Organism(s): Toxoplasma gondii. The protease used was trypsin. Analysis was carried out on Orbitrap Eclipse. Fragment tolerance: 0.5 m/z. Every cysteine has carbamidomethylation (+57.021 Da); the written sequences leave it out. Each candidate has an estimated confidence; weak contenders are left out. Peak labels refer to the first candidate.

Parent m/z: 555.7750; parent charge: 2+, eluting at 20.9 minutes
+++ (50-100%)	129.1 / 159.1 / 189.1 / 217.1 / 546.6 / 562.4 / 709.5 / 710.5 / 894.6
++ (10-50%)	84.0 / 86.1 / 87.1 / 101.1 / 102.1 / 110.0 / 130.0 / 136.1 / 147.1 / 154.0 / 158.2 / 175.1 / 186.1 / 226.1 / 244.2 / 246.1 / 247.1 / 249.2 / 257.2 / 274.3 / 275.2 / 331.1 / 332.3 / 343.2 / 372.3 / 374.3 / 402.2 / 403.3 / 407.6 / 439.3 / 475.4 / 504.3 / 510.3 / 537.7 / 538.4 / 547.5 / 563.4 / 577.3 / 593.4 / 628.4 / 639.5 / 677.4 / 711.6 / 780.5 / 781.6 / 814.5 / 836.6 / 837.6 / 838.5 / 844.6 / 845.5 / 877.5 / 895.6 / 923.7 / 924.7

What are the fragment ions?
147.1 y1+
246.1 y2+
374.3 y4+
475.4 y5+
562.4 y6+
709.5 y7+
780.5 y8+
894.6 y9+
217.1 b2+
331.1 b3+
402.2 b4+
129.1 y1-H2O+
877.5 y9-NH3+
189.1 a2+
546.6 precursor-H2O++
563.4 y6+ 13C
781.6 y8+ 13C
895.6 y9+ 13C

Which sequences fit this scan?
SENAFSTGAVK
Posterior probability: 99%

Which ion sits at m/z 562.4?
Peak at m/z 562.4, assigned y6+: the last 6 residues (STGAVK), charge 1+.